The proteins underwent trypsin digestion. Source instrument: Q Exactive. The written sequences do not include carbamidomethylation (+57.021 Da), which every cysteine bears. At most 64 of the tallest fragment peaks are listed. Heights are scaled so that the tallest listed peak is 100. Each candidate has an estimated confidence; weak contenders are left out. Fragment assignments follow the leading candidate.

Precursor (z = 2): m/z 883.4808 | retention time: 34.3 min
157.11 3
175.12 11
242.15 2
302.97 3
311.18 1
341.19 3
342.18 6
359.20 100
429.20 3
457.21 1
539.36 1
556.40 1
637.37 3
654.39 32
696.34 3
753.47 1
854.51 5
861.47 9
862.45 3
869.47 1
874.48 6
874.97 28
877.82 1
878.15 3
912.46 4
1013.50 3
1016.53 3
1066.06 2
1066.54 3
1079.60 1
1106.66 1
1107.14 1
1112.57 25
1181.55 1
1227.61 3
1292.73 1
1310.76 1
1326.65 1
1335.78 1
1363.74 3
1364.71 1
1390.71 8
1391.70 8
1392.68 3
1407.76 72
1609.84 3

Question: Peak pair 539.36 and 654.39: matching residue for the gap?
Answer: The gap amounts to 115.03; the matching residue is aspartate (D) at residue mass 115.03.

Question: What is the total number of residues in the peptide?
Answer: 16 residues long.

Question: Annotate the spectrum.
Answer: y1-H2O at 157.11 | y1 at 175.12 | y3-H2O at 341.19 | y3-NH3 at 342.18 | y3 at 359.20 | y4-NH3 at 457.21 | b5 at 539.36 | b6-NH3 at 637.37 | b6 at 654.39 | b7 at 753.47 | b8 at 854.51 | precursor-H2O^2+ at 874.48 | precursor-NH3^2+ at 874.97 | y8 at 912.46 | y9 at 1013.50 | y10 at 1112.57 | y11 at 1227.61 | b12 at 1292.73 | y12 at 1326.65 | b13-NH3 at 1390.71 | b13 at 1407.76 | y15 at 1609.84

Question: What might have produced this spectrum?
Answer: RAVIVDVTPQVNDPSR 0.99

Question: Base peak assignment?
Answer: m/z: 359.20 | Ion: y3 | Description: the last 3 residues (PSR), charge 1+

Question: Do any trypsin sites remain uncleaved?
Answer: Yes, 1: after R1.

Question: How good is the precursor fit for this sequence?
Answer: The mass error is -0.7 ppm, as the calculated m/z is 883.4814.